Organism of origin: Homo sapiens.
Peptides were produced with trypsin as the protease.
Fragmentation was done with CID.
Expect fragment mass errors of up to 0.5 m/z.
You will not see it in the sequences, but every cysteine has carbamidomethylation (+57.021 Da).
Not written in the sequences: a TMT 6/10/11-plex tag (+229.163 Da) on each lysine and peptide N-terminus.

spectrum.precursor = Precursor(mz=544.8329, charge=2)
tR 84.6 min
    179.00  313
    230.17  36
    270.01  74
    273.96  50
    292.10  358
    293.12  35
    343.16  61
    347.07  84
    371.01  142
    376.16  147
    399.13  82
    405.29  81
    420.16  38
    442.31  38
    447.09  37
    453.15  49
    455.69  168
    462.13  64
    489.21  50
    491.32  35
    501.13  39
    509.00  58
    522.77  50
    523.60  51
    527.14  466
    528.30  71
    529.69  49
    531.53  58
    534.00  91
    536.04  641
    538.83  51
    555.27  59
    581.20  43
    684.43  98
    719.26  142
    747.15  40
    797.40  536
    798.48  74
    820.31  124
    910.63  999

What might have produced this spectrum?
VLIEILC
Match probability: 98%

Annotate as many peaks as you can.
179.00 (y1) | 292.10 (y2) | 405.29 (y3) | 442.31 (b2) | 527.14 (a3) | 534.00 (y4) | 536.04 (parent-H2O++) | 555.27 (b3) | 684.43 (b4) | 797.40 (b5) | 798.48 (b5 isotope) | 910.63 (b6)

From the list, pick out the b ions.
b2, b3, b4, b5 and b6.

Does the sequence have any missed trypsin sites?
No site was missed.

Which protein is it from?
Annexin A7 (ANXA7, P20073), residues 279 to 285.